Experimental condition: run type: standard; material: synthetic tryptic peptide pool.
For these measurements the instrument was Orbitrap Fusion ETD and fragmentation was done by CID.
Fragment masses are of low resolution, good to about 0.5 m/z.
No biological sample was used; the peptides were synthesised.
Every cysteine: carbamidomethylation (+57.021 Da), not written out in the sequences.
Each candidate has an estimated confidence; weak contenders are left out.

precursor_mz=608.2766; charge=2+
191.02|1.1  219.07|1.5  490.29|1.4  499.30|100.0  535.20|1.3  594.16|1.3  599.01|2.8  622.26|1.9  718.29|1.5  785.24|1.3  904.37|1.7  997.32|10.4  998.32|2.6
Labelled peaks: 499.30 -> y8(2+), 997.32 -> y8, 599.01 -> precursor-H2O(2+), 998.32 -> y8 13C, 219.07 -> b2, 594.16 -> b5, 535.20 -> y4, 191.02 -> a2
Likeliest peptide: AFPDYSSCLR 0.90
PTMs: only the fixed ones
Molecular formula: C53H78N14O17S
Error: -0.3 ppm
Explained intensity: 94%
Bonds covered: 3 of 9
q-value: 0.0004
Precursor neutral mass: 1214.539 Da
Residues whose order the peaks leave open: A1-F2, P3-Y5, S7-R10